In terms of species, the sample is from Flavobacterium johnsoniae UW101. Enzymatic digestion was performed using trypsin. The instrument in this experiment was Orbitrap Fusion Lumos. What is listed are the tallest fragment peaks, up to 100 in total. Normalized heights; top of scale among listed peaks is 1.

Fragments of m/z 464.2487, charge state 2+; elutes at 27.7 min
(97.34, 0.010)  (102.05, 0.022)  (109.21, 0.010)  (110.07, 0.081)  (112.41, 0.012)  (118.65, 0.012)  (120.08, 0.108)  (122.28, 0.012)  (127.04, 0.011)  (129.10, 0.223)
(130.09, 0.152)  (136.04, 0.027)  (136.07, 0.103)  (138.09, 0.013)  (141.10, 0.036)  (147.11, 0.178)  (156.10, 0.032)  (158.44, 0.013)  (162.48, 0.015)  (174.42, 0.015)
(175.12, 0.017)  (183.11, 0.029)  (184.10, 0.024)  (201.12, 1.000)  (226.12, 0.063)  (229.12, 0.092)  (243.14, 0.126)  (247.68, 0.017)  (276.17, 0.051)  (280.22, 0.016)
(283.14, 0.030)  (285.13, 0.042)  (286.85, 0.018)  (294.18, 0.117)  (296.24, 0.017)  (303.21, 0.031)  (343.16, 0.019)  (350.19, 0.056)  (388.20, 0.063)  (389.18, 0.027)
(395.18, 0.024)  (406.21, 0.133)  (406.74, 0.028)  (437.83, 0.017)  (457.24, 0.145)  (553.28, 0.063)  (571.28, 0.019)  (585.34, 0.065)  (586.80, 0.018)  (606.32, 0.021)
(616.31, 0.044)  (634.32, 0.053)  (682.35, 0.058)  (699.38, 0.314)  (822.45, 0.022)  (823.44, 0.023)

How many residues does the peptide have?
A total of 7 residues.

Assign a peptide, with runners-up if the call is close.
DINKYFK - 99%

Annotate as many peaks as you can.
120.08 → imm(F)
129.10 → y1-H2O
130.09 → y1-NH3
136.07 → imm(Y)
147.11 → y1
201.12 → a2
229.12 → b2
243.14 → internal-NK
276.17 → y2-H2O
294.18 → y2
343.16 → b3
350.19 → y5²⁺
406.21 → internal-NKY
406.74 → y6²⁺
457.24 → y3
553.28 → internal-NKYF
585.34 → y4
606.32 → a5
616.31 → b5-H2O
634.32 → b5
682.35 → y5-NH3
699.38 → y5

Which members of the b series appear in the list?
b2, b3 and b5.

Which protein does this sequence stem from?
Glutamine--tRNA ligase (Fjoh_1012, A5FL79), residues 571 to 577.

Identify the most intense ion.
The ion a2 accounts for m/z 201.12: the first 2 residues (DI), charge 1+, minus CO.